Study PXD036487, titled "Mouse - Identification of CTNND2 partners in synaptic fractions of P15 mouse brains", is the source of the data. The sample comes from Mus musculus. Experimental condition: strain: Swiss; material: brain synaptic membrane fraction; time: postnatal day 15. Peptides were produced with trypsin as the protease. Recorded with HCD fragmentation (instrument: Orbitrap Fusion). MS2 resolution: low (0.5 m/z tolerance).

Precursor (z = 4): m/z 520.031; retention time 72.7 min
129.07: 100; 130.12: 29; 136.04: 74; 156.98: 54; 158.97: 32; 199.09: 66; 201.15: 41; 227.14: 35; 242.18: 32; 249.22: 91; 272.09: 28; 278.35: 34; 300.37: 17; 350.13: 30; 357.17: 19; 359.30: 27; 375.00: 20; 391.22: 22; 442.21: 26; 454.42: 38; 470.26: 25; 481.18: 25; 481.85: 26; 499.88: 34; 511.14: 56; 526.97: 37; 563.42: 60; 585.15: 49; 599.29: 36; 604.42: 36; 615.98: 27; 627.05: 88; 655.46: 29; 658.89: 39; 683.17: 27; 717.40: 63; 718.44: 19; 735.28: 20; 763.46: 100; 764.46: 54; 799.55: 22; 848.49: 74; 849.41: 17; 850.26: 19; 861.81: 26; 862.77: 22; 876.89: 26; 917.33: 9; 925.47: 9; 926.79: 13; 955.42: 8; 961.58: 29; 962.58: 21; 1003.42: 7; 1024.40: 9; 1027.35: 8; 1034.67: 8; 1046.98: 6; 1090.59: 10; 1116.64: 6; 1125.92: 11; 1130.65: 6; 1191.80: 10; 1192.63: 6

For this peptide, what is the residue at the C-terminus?
Lysine, written K.

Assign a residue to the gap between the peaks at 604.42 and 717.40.
The distance between the peaks is 112.98, which fits the residue mass of leucine or isoleucine (L/I), 113.08.

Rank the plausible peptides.
ILKDIESSTEIMLDRWK
Confidence: 99%

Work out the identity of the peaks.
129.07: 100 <y1-H2O>; 130.12: 29 <?>; 136.04: 74 <?>; 156.98: 54 <?>; 158.97: 32 <imm W>; 199.09: 66 <a2>; 201.15: 41 <?>; 227.14: 35 <b2>; 242.18: 32 <?>; 249.22: 91 <?>; 272.09: 28 <?>; 278.35: 34 <?>; 300.37: 17 <?>; 350.13: 30 <?>; 357.17: 19 <b6++>; 359.30: 27 <y5++>; 375.00: 20 <?>; 391.22: 22 <?>; 442.21: 26 <?>; 454.42: 38 <?>; 470.26: 25 <b4>; 481.18: 25 <?>; 481.85: 26 <?>; 499.88: 34 <?>; 511.14: 56 <?>; 526.97: 37 <?>; 563.42: 60 <?>; 585.15: 49 <?>; 599.29: 36 <?>; 604.42: 36 <y4>; 615.98: 27 <?>; 627.05: 88 <?>; 655.46: 29 <y16+++>; 658.89: 39 <?>; 683.17: 27 <y11++>; 717.40: 63 <y5>; 718.44: 19 <y5 iso1>; 735.28: 20 <?>; 763.46: 100 <?>; 764.46: 54 <?>; 799.55: 22 <b7>; 848.49: 74 <y6>; 849.41: 17 <y6 iso1>; 850.26: 19 <?>; 861.81: 26 <y14++>; 862.77: 22 <?>; 876.89: 26 <?>; 917.33: 9 <?>; 925.47: 9 <?>; 926.79: 13 <?>; 955.42: 8 <?>; 961.58: 29 <y7>; 962.58: 21 <y7 iso1>; 1003.42: 7 <?>; 1024.40: 9 <?>; 1027.35: 8 <?>; 1034.67: 8 <?>; 1046.98: 6 <?>; 1090.59: 10 <y8>; 1116.64: 6 <b10>; 1125.92: 11 <?>; 1130.65: 6 <?>; 1191.80: 10 <y9>; 1192.63: 6 <y9 iso1>

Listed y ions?
y4, y5, y6, y7, y8, y9, y11, y14 and y16.